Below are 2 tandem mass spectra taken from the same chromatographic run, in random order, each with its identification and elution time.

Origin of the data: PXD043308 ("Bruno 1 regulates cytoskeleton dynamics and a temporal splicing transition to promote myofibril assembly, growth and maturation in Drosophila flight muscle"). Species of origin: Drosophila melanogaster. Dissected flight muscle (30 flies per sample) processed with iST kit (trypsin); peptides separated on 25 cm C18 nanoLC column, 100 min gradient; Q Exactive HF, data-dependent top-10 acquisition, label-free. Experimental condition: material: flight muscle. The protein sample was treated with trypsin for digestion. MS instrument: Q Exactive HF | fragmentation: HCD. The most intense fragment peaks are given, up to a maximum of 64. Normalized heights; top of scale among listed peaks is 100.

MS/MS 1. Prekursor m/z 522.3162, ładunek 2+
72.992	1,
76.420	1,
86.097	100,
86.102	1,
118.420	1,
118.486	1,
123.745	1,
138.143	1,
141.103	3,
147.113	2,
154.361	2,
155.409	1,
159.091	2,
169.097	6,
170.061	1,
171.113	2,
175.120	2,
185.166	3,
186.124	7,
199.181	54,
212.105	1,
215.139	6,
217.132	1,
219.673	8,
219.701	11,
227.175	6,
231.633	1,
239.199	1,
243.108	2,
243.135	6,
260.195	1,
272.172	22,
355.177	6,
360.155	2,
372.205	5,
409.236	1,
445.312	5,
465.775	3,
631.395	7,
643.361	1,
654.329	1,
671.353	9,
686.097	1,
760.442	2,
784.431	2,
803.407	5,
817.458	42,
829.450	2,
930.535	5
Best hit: IIGEWK[Carbamidomethyl]LK
Confidence in the match: 0.90
Runners-up: none in contention
Fragment assignments:
ion	m/z
Imm-L/I	86.097
a(2)	199.181
y(6)	817.458
y(4)	631.395
b(2)	227.175
y(3)	445.312
y(5)-NH3++	372.205
y(7)	930.535
y(7)++	465.775
Imm-W	159.091
y(5)	760.442
b(6)	784.431
y(1)	147.113
int IG	171.113
y(6)++	409.236
y(2)	260.195
Eluted at 44.5 min

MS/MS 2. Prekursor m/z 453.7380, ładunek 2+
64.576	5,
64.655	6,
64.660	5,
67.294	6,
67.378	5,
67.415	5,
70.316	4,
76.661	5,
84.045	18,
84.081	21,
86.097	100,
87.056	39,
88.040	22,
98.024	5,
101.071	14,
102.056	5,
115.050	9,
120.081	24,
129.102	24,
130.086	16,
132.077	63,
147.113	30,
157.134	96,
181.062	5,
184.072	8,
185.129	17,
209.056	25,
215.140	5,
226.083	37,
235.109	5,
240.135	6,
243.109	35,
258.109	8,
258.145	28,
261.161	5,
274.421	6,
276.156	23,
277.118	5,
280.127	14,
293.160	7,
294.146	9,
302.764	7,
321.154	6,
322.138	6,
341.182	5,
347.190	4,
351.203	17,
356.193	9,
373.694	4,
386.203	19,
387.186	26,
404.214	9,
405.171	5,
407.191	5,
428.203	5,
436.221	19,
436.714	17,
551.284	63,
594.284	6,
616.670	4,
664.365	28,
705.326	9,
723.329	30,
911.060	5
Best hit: NQLFQQ[Deamidated]K
Confidence in the match: 0.99
Runners-up: none in contention
Fragment assignments:
ion	m/z
Imm-L/I	86.097
y(4)	551.284
a(1)	87.056
b(2)-NH3	226.083
b(2)	243.109
y(1)	147.113
y(5)	664.365
y(2)-H2O	258.145
y(3)-NH3	387.186
Imm-F	120.081
y(1)-H2O	129.102
y(2)	276.156
Imm-K-NH3	84.081
y(3)-H2O	386.203
Imm-Q-NH3	84.045
y(1)-NH3	130.086
Imm-Q	101.071
b(3)	356.193
y(3)	404.214
int QQ[Deamidated]	258.109
int LF	261.161
Eluted at 33.4 min